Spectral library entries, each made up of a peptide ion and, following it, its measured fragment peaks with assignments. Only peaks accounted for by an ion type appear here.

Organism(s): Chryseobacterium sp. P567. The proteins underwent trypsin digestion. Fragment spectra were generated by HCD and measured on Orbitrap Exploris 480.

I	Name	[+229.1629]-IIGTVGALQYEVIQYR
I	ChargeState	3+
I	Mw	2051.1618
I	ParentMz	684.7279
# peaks
136.075[311] "imm. Y"
158.092[74] "y(1)-17"
175.119[193] "y(1)"
230.170[106] "whole tag"
242.150[219] "internal LQ"
264.134[52] "internal QY-28"
265.118[68] "internal YE-28"
275.102[47] "internal YE-18"
292.129[52] "internal QY"
293.113[135] "internal YE"
315.259[69] "a(1)"
321.155[72] "y(2)-17"
338.182[144] "y(2)"
343.254[197] "b(1)"
392.181[67] "internal YEV"
421.172[50] "internal QYE"
449.213[60] "y(3)-17"
456.338[125] "b(2)"
466.240[188] "y(3)"
513.359[123] "b(3)"
540.777[61] "y(8)-18^2"
579.324[312] "y(4)"
586.412[56] "a(4)"
596.396[158] "b(4)-18"
614.407[602] "b(4)"
678.392[393] "y(5)"
695.464[46] "b(5)-18"
713.475[209] "b(5)"
770.496[887] "b(6)"
789.424[45] "y(6)-18"
807.434[427] "y(6)"
813.538[127] "a(7)"
841.532[1000] "b(7)"
926.619[33] "a(8)"
954.616[195] "b(8)"
970.497[656] "y(7)"
1080.547[59] "y(8)-18"
1081.532[161] "y(8)-17"
1082.676[80] "b(9)"
1098.555[277] "y(8)"
1211.641[59] "y(9)"
Posterior probability: 0.99

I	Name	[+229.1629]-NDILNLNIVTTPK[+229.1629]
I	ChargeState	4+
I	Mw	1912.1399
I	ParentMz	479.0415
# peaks
200.139[182] "internal LN-28"
228.134[338] "internal LN"
230.170[233] "whole tag"
237.168[334] "y(2)^2"
341.218[50] "internal ILN"
342.177[87] "internal NLN"
344.214[72] "b(1)"
376.276[789] "y(1)"
455.261[55] "internal LNLN"
459.240[804] "b(2)"
473.328[1000] "y(2)"
544.329[32] "a(3)"
556.366[62] "y(3)-18"
557.349[531] "y(3)-17"
572.324[535] "b(3)"
574.375[52] "y(3)"
657.412[34] "y(4)-18"
675.426[160] "y(4)"
685.407[247] "b(4)"
774.491[56] "y(5)"
799.449[258] "b(5)"
912.533[57] "b(6)"
1009.552[32] "b(7)-17"
1026.578[140] "b(7)"
Posterior probability: 0.99

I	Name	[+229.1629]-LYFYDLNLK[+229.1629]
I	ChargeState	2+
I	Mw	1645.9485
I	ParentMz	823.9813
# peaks
120.081[170] "imm. F"
136.076[121] "imm. Y"
230.170[1000] "whole tag"
315.259[195] "a(1)"
343.254[380] "b(1)"
376.276[352] "y(1)"
478.323[52] "a(2)"
489.360[125] "y(2)"
506.317[258] "b(2)"
603.402[125] "y(3)"
625.391[61] "a(3)"
653.385[154] "b(3)"
716.486[261] "y(4)"
814.970[65] "precursor-18^2"
815.467[88] "precursor-17^2"
816.446[72] "b(4)"
831.512[121] "y(5)"
931.474[358] "b(5)"
994.576[103] "y(6)"
1044.559[79] "b(6)"
1141.648[132] "y(7)"
1158.600[131] "b(7)"
1271.682[70] "b(8)"
1304.707[137] "y(8)"
Posterior probability: 0.99

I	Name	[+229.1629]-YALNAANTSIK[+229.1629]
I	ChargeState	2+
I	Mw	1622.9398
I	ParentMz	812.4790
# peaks
136.075[45] "imm. Y"
230.170[1000] "whole tag"
365.238[213] "a(1)"
376.275[551] "y(1)"
393.233[455] "b(1)"
436.276[111] "a(2)"
464.270[505] "b(2)"
489.360[146] "y(2)"
549.358[67] "a(3)"
576.391[183] "y(3)"
577.353[267] "b(3)"
663.401[35] "a(4)"
677.438[157] "y(4)"
691.397[302] "b(4)"
734.437[51] "a(5)"
762.433[207] "b(5)"
774.453[29] "y(5)-17"
791.480[179] "y(5)"
803.970[139] "precursor-17^2"
833.470[132] "b(6)"
862.518[171] "y(6)"
933.555[135] "y(7)"
947.513[97] "b(7)"
1047.599[176] "y(8)"
1135.594[61] "b(9)"
1160.680[81] "y(9)"
1248.672[31] "b(10)"
Posterior probability: 0.99